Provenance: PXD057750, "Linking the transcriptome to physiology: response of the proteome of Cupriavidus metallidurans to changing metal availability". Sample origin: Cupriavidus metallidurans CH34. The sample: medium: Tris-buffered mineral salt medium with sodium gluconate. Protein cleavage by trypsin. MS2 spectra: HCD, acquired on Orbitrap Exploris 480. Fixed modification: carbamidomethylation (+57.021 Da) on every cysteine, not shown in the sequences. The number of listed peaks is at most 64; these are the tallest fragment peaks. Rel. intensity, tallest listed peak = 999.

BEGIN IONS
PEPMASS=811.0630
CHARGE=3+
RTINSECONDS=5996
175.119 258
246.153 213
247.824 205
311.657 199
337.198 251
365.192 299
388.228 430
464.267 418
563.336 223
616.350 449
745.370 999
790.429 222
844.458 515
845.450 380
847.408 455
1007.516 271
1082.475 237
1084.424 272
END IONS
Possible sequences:
  GAHVVVGTSGLTDDDYVEIDAAAR (confidence 90%)
Mods: none
Elemental formula: C103H163N29O39
Monoisotopic mass: 2430.1663 Da
Error: +0.4 ppm
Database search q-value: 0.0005
Neutral mass: 2430.167 Da
Explained peaks:
* 745.370 = y(7)
* 844.458 = y(8)
* 616.350 = y(6)
* 388.228 = y(4)
* 464.267 = b(5)
* 365.192 = b(4)
* 1007.516 = y(9)
* 175.119 = y(1)
* 337.198 = a(4)
* 563.336 = b(6)
* 790.429 = b(9)-H2O
* 246.153 = y(2)